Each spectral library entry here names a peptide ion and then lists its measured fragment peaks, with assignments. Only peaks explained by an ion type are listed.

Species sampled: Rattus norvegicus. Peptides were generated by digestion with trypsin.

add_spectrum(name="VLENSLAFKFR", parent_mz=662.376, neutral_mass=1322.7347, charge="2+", mz_array=[102.06, 120.08, 175.12, 185.17, 202.08, 213.16, 215.14, 243.13, 322.19, 450.28, 597.35, 668.39, 781.47, 868.51, 982.55, 1093.57, 1094.57, 1111.59], intensity_array=[17, 24, 25, 100, 5, 45, 24, 21, 9, 15, 21, 40, 20, 22, 43, 9, 11, 47], label=["immonium E", "immonium F", "y1", "a2", "internal NS", "b2", "internal LE-28", "internal LE", "y2", "y3", "y4", "y5", "y6", "y7", "y8", "y9-18", "y9-17", "y9"])
Conf.: 0.99

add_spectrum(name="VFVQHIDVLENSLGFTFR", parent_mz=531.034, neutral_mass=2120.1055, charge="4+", mz_array=[102.06, 110.07, 120.08, 158.09, 175.12, 177.10, 184.07, 202.08, 205.10, 219.15, 221.13, 243.13, 247.14, 249.12, 251.15, 288.13, 305.16, 306.14, 322.19, 366.18, 406.21, 420.22, 423.23, 570.30, 627.32, 724.41, 740.41, 839.44, 938.51, 1051.59, 1180.63], intensity_array=[20, 16, 100, 9, 23, 16, 10, 7, 9, 31, 14, 9, 17, 7, 6, 6, 16, 7, 10, 6, 7, 6, 22, 14, 98, 6, 6, 19, 26, 6, 6], label=["immonium E", "immonium H", "immonium F", "y1-17", "y1", "internal GF-28", "internal NS-18", "internal NS", "internal GF", "a2", "internal FT-28", "internal LE", "b2", "internal FT", "internal HI", "internal GFT-18", "y2-17", "internal GFT", "y2", "internal HID", "y3-17", "b7^2", "y3", "y4", "y5", "b6", "y6", "b7", "b8", "b9", "b10"])
Conf.: 0.99